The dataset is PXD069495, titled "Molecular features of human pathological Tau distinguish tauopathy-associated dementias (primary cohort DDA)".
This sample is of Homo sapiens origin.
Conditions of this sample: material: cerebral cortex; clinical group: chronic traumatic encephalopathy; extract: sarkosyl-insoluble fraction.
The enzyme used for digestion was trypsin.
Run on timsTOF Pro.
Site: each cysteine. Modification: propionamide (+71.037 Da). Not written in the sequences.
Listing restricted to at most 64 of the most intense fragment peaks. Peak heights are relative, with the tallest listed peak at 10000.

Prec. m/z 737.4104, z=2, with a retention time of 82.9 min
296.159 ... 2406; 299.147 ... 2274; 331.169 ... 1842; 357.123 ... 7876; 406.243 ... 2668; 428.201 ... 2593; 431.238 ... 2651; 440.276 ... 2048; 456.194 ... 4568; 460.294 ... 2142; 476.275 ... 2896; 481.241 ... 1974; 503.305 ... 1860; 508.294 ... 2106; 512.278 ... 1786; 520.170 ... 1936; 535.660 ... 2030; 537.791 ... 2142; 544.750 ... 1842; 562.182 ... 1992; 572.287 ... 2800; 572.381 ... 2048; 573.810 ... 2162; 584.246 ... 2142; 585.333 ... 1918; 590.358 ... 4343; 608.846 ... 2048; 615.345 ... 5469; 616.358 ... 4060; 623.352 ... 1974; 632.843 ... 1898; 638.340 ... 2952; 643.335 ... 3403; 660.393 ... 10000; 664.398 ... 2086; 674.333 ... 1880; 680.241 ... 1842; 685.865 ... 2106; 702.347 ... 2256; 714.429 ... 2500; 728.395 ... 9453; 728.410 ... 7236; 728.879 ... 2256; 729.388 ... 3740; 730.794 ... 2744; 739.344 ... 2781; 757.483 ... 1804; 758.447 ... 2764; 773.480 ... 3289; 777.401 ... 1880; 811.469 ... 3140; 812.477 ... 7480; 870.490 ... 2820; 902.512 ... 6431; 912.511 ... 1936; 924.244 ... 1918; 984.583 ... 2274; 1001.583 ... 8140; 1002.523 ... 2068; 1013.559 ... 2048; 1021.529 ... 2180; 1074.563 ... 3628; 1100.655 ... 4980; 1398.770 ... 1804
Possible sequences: {"QCAVVELALDTIK": "very strong, 99%"}
Modified residues: only the fixed ones; Precursor mass error: +10.4 ppm; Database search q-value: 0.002; Protein match: Protein unc-13 homolog A (UNC13A, Q9UPW8); Position in protein: 1458-1470; Neutral mass: 1472.806 Da
Assignments:
* 357.123 = b3-NH3
* 456.194 = b4-NH3
* 476.275 = y4
* 572.287 = b5
* 660.393 = y6
* 728.395 = precursor-H2O(2+)
* 728.879 = precursor-NH3(2+)
* 773.480 = y7
* 902.512 = y8
* 1001.583 = y9
* 1100.655 = y10